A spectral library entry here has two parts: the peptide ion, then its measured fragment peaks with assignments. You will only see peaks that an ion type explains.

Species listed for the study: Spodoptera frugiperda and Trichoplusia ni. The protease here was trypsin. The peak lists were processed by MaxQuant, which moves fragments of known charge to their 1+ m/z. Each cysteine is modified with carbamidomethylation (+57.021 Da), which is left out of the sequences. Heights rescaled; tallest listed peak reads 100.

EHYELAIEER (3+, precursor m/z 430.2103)
  Mz 136.076 Int 3 imm(Y)
  Mz 158.093 Int 7 y1-NH3
  Mz 175.119 Int 25 y1
  Mz 215.138 Int 3 int(EL-CO)
  Mz 243.134 Int 3 int(EL)
  Mz 249.098 Int 22 b2-H2O
  Mz 267.110 Int 44 b2
  Mz 273.648 Int 5 y4++
  Mz 287.134 Int 5 y2-NH3
  Mz 293.114 Int 4 int(YE)
  Mz 301.129 Int 4 int(HY)
  Mz 304.161 Int 43 y2
  Mz 406.198 Int 4 int(YEL)
  Mz 412.162 Int 20 b3-H2O
  Mz 415.192 Int 15 y3-H2O
  Mz 433.204 Int 100 y3
  Mz 531.221 Int 4 a4
  Mz 541.204 Int 29 b4-H2O
  Mz 546.288 Int 79 y4
  Mz 559.215 Int 55 b4
  Mz 617.324 Int 32 y5
  Mz 644.303 Int 7 a5
  Mz 654.286 Int 7 b5-H2O
  Mz 672.299 Int 32 b5
  Mz 715.345 Int 3 a6
  Mz 743.336 Int 22 b6
Probability correct: 99%

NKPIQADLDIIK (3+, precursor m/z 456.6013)
  Mz 129.102 Int 37 y1-H2O
  Mz 130.086 Int 14 y1-NH3
  Mz 147.113 Int 52 y1
  Mz 183.149 Int 20 int(PI-CO)
  Mz 201.123 Int 36 int(DL-CO)
  Mz 211.144 Int 15 int(PI)
  Mz 226.118 Int 20 b2-NH3
  Mz 229.118 Int 12 int(DL)
  Mz 243.145 Int 21 b2
  Mz 260.197 Int 39 y2
  Mz 344.147 Int 48 int(DLD)
  Mz 373.282 Int 22 y3
  Mz 415.185 Int 39 int(ADLD)
  Mz 436.257 Int 17 b4-NH3
  Mz 453.284 Int 48 b4
  Mz 488.308 Int 39 y4
  Mz 601.396 Int 40 y5
  Mz 716.419 Int 74 y6
  Mz 787.458 Int 100 y7
Probability correct: 99%

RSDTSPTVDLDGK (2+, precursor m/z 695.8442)
  Mz 129.103 Int 4 y1-H2O
  Mz 147.113 Int 3 y1
  Mz 186.123 Int 3 y2-H2O
  Mz 204.135 Int 18 y2
  Mz 319.163 Int 3 y3
  Mz 359.167 Int 4 b3
  Mz 432.247 Int 5 y4
  Mz 547.251 Int 4 b5
  Mz 686.835 Int 4 p-H2O++
  Mz 844.422 Int 9 b8
  Mz 959.451 Int 30 b9
  Mz 1072.539 Int 4 b10
  Mz 1187.556 Int 25 b11
  Mz 1390.682 Int 100 p
Probability correct: 99%

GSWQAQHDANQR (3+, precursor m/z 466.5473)
  Mz 145.061 Int 8 b2
  Mz 159.092 Int 59 imm(W)
  Mz 175.119 Int 7 y1
  Mz 200.104 Int 5 int(QA)
  Mz 246.124 Int 8 int(SW-CO)
  Mz 253.095 Int 3 int(HD)
  Mz 274.119 Int 5 int(SW)
  Mz 313.129 Int 6 b3-H2O
  Mz 315.146 Int 6 int(WQ)
  Mz 331.141 Int 3 b3
  Mz 417.221 Int 4 y3
  Mz 425.698 Int 8 y7-H2O++
  Mz 434.704 Int 1 y7++
  Mz 488.258 Int 28 y4
  Mz 525.247 Int 22 y9-H2O++
  Mz 603.285 Int 51 y5
  Mz 723.322 Int 3 y6-NH3
  Mz 740.343 Int 84 y6
  Mz 851.381 Int 20 y7-NH3
  Mz 868.400 Int 15 y7
  Mz 939.440 Int 54 y8
  Mz 1050.475 Int 100 y9-NH3
  Mz 1067.501 Int 17 y9
  Mz 1236.550 Int 19 y10-NH3
  Mz 1253.575 Int 18 y10
Probability correct: 99%

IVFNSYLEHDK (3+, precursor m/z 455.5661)
  Mz 120.081 Int 85 imm(F)
  Mz 129.103 Int 7 y1-H2O
  Mz 130.087 Int 10 y1-NH3
  Mz 136.076 Int 23 imm(Y)
  Mz 147.113 Int 23 y1
  Mz 174.087 Int 9 int(NS-CO)
  Mz 185.165 Int 70 a2
  Mz 202.082 Int 33 int(NS)
  Mz 213.160 Int 18 b2
  Mz 219.150 Int 23 int(VF-CO)
  Mz 247.145 Int 9 int(VF)
  Mz 253.093 Int 12 int(HD)
  Mz 262.141 Int 8 y2
  Mz 267.109 Int 6 int(EH)
  Mz 331.139 Int 9 int(FNS-H2O)
  Mz 349.152 Int 12 int(FNS)
  Mz 364.124 Int 5 int(EHD-H2O)
  Mz 380.192 Int 11 int(LEH)
  Mz 382.137 Int 6 int(EHD)
  Mz 399.199 Int 47 y3
  Mz 494.231 Int 5 y8-H2O++
  Mz 495.223 Int 9 int(LEHD)
  Mz 510.232 Int 16 y4-H2O
  Mz 528.242 Int 30 y4
  Mz 543.297 Int 9 b5-H2O
  Mz 561.306 Int 24 b5
  Mz 641.327 Int 52 y5
  Mz 804.388 Int 61 y6
  Mz 873.412 Int 8 y7-H2O
  Mz 891.421 Int 100 y7
  Mz 988.436 Int 19 y8-NH3
  Mz 1005.463 Int 81 y8
  Mz 1135.509 Int 16 y9-NH3
  Mz 1152.533 Int 12 y9
Probability correct: 99%